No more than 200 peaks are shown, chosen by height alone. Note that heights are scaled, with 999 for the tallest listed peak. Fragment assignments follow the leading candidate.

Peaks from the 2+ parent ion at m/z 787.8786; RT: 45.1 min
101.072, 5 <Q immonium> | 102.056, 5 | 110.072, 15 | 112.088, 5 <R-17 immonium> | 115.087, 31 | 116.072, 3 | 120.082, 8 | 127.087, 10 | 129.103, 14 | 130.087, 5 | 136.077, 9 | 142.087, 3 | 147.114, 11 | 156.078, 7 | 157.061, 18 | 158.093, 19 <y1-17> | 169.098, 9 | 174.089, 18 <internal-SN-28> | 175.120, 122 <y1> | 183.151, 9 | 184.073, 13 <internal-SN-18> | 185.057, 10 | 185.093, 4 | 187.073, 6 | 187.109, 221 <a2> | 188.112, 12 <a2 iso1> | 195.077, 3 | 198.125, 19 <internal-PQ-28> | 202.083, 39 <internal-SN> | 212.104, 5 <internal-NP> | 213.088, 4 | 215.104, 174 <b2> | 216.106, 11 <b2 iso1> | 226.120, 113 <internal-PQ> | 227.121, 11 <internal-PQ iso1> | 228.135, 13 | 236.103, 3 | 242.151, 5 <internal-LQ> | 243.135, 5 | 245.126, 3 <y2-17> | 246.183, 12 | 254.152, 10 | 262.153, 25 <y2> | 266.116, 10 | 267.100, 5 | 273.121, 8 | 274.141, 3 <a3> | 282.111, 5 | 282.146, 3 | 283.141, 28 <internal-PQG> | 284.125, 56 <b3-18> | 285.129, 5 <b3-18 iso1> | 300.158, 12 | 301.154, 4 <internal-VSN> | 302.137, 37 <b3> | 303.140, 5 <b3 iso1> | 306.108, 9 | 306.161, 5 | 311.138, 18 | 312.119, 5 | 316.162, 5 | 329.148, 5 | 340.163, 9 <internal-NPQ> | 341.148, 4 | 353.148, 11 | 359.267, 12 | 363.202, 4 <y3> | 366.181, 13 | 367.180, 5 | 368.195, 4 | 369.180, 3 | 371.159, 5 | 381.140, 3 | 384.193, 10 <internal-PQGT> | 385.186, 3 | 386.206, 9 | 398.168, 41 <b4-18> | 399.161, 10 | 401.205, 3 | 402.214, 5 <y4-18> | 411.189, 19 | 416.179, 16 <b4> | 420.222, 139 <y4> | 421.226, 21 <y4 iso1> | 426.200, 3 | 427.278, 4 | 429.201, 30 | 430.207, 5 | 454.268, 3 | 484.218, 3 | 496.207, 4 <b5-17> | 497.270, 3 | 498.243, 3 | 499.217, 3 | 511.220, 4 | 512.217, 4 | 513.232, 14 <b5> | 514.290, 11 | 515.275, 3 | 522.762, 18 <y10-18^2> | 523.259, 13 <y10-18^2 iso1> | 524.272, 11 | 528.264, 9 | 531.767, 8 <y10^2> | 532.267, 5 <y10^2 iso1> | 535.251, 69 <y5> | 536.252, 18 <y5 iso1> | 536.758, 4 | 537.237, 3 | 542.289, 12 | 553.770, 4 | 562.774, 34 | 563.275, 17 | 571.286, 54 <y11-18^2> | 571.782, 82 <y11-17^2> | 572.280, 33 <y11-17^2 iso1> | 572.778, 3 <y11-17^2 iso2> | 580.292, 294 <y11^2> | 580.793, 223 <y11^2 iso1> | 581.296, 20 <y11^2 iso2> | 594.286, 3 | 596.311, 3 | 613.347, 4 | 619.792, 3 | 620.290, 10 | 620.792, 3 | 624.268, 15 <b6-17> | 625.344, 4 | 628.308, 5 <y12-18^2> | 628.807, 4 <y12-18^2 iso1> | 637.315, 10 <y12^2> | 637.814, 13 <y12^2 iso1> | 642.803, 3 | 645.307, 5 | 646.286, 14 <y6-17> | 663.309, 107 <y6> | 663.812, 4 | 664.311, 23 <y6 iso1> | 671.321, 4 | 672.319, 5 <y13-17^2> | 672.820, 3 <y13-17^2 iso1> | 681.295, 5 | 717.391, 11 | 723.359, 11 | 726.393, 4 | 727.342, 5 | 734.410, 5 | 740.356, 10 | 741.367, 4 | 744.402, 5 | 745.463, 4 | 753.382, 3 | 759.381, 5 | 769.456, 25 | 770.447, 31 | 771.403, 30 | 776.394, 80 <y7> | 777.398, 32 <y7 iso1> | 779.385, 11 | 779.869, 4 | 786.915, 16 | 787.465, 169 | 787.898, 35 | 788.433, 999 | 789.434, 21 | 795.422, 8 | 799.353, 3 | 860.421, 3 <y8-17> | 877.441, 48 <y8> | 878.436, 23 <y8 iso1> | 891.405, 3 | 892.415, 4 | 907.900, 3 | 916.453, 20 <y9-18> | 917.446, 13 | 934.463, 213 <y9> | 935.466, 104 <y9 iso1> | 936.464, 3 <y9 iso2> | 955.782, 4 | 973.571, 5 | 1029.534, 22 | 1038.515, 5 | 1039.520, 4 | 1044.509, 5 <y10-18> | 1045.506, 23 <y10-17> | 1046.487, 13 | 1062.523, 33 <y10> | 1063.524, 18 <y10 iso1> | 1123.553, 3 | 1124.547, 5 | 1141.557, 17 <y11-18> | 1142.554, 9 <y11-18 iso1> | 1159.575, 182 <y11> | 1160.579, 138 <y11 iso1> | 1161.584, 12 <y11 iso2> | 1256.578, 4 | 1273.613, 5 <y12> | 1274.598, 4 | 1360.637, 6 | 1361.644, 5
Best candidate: DVSNPQGTLQDGTSR 0.99
Modifications: none
Formula: C62H103N21O27
Precursor error: +6.0 ppm
Explained intensity: 60%
Bonds covered: 13 of 14
Source protein: Alcohol dehydrogenase 1A (ADH1A, P07327)

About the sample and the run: The biological material was derived from Homo sapiens. The fragmentation method was HCD.